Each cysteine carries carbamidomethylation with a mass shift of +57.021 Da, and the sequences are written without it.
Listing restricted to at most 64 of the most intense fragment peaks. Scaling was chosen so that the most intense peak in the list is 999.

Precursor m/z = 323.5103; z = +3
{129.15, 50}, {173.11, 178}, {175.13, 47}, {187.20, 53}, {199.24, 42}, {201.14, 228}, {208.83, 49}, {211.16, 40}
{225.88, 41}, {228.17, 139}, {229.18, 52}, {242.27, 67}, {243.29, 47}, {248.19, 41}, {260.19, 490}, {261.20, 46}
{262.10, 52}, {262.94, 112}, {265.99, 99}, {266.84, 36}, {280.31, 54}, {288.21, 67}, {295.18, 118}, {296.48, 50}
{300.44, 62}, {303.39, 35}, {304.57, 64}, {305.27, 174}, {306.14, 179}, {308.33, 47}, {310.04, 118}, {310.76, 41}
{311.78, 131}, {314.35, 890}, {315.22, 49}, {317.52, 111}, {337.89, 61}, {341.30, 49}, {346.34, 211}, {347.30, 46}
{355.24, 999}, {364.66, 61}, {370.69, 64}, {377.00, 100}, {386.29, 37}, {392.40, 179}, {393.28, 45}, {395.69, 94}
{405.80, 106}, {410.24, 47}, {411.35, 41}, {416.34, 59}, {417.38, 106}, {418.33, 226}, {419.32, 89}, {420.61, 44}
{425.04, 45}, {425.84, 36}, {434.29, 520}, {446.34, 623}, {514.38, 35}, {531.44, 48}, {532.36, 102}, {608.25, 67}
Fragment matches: {"y2+ +LK": 260.19, "y4+ +AD": 446.34, "y7++ +NHI": 405.80, "y8++ +G": 434.29, "b4+": 410.24, "b7++ +IAD": 355.24, "b7-H2O++": 346.34, "p-H2O+++": 317.52}
Rank 1: TGNHIADLK
ID confidence: 98%
Mods: none
Molecular formula: C41H69N13O14
Theoretical neutral mass: 967.5087 Da
Error: +0.4 ppm
Matched intensity: 38%
Taxon: Staphylococcus aureus
Measured neutral mass: 967.509 Da
Order taken from the database: N3-H4, A6-D7, L8-K9

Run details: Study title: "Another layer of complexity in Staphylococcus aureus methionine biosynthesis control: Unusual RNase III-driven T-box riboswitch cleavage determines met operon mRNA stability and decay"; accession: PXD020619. Sample source (organism): Staphylococcus aureus subsp. aureus str. Newman. The sample: strain: Newman; material: cells; medium: chemically defined medium without methionine; treatment: methionine addition after methionine deprivation; dose: 10 mM methionine; time: 240 min after methionine addition; method: Orbitrap Elite, label-free. The digestion used trypsin. The method of fragmentation was CID. Fragment masses are of low resolution, good to about 0.5 m/z.